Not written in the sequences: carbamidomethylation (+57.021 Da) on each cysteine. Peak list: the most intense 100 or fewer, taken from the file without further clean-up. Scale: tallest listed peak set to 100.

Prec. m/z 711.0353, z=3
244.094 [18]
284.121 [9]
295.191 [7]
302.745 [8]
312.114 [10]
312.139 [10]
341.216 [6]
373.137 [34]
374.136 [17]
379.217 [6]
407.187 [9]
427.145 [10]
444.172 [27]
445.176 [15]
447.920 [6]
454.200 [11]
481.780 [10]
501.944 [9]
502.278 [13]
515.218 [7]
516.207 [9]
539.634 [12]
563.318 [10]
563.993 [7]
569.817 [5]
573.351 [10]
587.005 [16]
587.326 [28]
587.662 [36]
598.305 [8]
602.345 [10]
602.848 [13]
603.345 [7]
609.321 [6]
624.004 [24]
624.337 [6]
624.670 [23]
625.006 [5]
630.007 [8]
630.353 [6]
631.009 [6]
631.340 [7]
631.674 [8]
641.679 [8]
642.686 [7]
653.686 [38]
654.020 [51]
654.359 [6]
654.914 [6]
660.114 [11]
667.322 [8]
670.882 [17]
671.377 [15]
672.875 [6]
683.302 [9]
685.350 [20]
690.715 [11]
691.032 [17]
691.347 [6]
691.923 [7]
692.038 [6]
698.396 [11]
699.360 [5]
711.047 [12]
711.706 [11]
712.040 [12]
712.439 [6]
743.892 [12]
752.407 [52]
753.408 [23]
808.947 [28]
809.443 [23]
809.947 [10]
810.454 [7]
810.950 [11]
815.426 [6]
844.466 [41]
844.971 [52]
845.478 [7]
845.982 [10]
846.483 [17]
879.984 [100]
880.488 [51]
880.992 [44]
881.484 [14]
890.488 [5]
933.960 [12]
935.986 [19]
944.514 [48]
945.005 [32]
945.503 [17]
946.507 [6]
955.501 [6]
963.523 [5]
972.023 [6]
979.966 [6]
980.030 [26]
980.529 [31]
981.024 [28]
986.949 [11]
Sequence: [+43.0058]-EAEAAIYHLQLFEELRR [very likely, 90%]
Theoretical neutral mass: 2130.0858 Da
Mass error: -0.8 ppm
Bonds covered: 10 of 16
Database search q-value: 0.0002
Protein match: Pyruvate kinase M1/2 (PKM, A0AC11ATU8)
Location: 384-400
Protein's organism: Ovis aries
Observed mass: 2130.084 Da
Residues whose order the peaks leave open: L9-Q10, L11-E13, E14-R17
Fragment assignments:
y14++	879.984
y11++	752.407
y13++ iso1	844.971
y16+++ iso1	654.020
y14++ iso1	880.488
y15++	944.514
y14++ iso2	880.992
y13++	844.466
y16+++	653.686
b3+	373.137
y16++ iso1	980.529
y12++	808.947
y16++ iso2	981.024
b4+	444.172
y16++	980.030
y12++ iso1	809.443
y5-NH3+	685.350
y15-NH3++	935.986
b2+	244.094
y10++	670.882
b4+ iso1	445.176
y9++ iso1	602.848
y11-NH3++	743.892
y4+	573.351
y7++	481.780
y12++ iso2	809.947
y13++ iso3	845.982
y9++	602.345
y15+++	630.007
y13++ iso2	845.478
y12++ iso3	810.454
b5+	515.218
y9++ iso2	603.345
y16+++ iso2	654.359

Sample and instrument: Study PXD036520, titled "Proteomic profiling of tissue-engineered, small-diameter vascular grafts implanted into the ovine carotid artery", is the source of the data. Organism(s): Ovis aries. Proteomic profiling of biodegradable small-diameter tissue-engineered vascular grafts explanted from the sheep carotid artery after long-term implantation, to find molecular signatures of graft remodelling or failure. Grafts are compared with intact contralateral carotid arteries from the same animals. The digestion used trypsin. Spectrometer: timsTOF Pro.